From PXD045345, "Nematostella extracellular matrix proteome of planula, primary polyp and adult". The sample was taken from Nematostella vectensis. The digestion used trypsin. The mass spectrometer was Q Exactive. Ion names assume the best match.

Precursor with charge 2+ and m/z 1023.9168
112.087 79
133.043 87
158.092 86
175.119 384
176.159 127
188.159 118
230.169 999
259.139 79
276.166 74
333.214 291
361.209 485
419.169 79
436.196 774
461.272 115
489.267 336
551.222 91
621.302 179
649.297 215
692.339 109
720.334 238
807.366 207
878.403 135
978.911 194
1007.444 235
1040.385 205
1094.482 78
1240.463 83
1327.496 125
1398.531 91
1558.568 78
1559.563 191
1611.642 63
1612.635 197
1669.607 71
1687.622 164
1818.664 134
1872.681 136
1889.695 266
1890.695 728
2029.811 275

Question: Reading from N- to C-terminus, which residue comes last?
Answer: Arginine (R).

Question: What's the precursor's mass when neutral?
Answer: Mass (neutral) 2045.819 Da, computed as (m/z − 1.00728) × 2.

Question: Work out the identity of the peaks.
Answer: y1 (175.119), y2 (276.166), y3 (436.196), y4 (551.222), y8 (1040.385), y10 (1240.463), y11 (1327.496), y12 (1398.531), y13 (1558.568), b1 (361.209), b2 (489.267), b3 (649.297), b4 (720.334), b5 (807.366), b6 (878.403), b7 (1007.444), b8 (1094.482), b12 (1611.642), y1-NH3 (158.092), y2-NH3 (259.139), y3-NH3 (419.169), y14-NH3 (1669.607), a1 (333.214), a2 (461.272), a3 (621.302), a4 (692.339), imm R-NH3 (112.087), imm C(cam) (133.043), intact tag (230.169)

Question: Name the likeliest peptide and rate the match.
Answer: [TMT6plex]-MQC[Carbamidomethyl]ASAESC[Carbamidomethyl]NQDC[Carbamidomethyl]TR
Confidence in the match: 0.99

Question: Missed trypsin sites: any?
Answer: The peptide contains none.